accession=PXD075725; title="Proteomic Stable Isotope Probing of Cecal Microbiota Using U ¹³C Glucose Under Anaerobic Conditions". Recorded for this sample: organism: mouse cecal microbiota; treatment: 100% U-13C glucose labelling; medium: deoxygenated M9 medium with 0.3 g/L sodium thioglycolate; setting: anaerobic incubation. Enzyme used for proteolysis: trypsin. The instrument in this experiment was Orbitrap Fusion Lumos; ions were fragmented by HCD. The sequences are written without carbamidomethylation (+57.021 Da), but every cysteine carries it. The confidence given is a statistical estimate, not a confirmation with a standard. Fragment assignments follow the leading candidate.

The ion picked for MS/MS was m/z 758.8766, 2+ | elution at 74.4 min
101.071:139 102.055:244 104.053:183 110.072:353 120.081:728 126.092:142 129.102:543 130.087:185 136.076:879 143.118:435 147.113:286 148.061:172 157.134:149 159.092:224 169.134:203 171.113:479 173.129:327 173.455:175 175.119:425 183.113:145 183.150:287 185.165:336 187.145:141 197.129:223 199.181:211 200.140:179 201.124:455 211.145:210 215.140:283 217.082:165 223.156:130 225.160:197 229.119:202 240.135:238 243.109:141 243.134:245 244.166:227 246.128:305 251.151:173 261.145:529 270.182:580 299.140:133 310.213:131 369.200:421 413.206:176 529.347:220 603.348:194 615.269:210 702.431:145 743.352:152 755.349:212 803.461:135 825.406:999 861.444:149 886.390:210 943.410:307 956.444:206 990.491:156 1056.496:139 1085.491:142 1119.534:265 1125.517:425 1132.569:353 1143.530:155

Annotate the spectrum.
imm. F = 120.081 | y2 = 261.145 | b2 = 171.113 | a2 = 143.118 | b11-H2O = 1125.517 | imm. H = 110.072 | b9 = 943.410 | y2-H2O = 243.134 | imm. E = 102.055 | b7 = 755.349 | b8 = 886.390 | imm. M = 104.053 | y1 = 148.061 | b11 = 1143.530 | b10 = 1056.496

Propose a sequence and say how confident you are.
{"AVHNFADMGLSILE": 0.99}

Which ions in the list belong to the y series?
y1 and y2.

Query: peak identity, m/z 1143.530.
The annotation at m/z 1143.530 is b11, which stands for the first 11 residues (AVHNFADMGLS), charge 1+.